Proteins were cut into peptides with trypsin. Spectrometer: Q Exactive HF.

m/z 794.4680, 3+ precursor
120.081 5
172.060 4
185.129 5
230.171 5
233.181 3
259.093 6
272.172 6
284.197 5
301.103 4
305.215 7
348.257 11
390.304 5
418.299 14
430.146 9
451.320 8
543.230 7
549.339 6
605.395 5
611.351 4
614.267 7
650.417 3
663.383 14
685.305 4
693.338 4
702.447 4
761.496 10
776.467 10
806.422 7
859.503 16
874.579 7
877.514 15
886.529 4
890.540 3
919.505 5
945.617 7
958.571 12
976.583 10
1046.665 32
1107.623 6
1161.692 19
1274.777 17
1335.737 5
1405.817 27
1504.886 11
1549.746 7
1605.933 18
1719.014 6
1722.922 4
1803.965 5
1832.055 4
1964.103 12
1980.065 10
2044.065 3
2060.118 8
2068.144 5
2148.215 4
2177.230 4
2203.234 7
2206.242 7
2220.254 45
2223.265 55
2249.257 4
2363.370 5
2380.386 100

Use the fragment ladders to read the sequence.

The precursor sits at m/z 794.4680 with charge 3+, so the neutral mass is 2380.382 Da.

Take water plus a proton (19.018) as the start and read the y series from the C-terminus:
y2 272.172: +253.154 = tentatively P + R, order unknown
y4 761.496: +489.324 = tentatively G + K(+304.21), order unknown
y5 874.579: +113.083 = L/I
y6 945.617: +71.038 = A
y7 1046.665: +101.048 = T
y8 1161.692: +115.027 = D
y9 1274.777: +113.085 = L/I
y10 1405.817: +131.040 = M
y11 1504.886: +99.069 = V
y12 1605.933: +101.047 = T
y13 1719.014: +113.081 = L/I
y15 1964.103: +245.089 = tentatively M + N, order unknown
Difference between MH+ and the last y ion: 417.29 = L/I with the terminal +304.21

Reading the b ions from the N-terminus, with a proton (1.007) as the start:
b1 418.299: +417.292 = L/I with the terminal +304.21
b2 549.339: +131.040 = M
b3 663.383: +114.044 = N
b4 776.467: +113.084 = L/I
b5 877.514: +101.047 = T
b6 976.583: +99.069 = V
b7 1107.623: +131.040 = M
b9 1335.737: +228.114 = tentatively D + L/I, or E + V, order unknown

That gives [+304.2071]-LMNLTVMLDTAL[gap 489.324][gap 253.154]; these steps do not settle the rest. L = Leu or Ile.

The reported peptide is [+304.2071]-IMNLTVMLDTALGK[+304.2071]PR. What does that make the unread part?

489.324 Da is GK[+304.2071], whose residues add up to 489.324.
253.154 Da is PR, whose residues add up to 253.154.
Total: 2380.383 Da calculated, 2380.382 Da from the precursor.

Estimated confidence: 99%
Fragment matches: 272.172 y2 | 761.496 y4 | 874.579 y5 | 945.617 y6 | 1046.665 y7 | 1161.692 y8 | 1274.777 y9 | 1405.817 y10 | 1504.886 y11 | 1605.933 y12 | 1719.014 y13 | 1964.103 y15 | 418.299 b1 | 549.339 b2 | 663.383 b3 | 776.467 b4 | 877.514 b5 | 976.583 b6 | 1107.623 b7 | 1335.737 b9 | 859.503 b5-H2O | 958.571 b6-H2O | 390.304 a1 | 185.129 int AL | 305.215 tag ion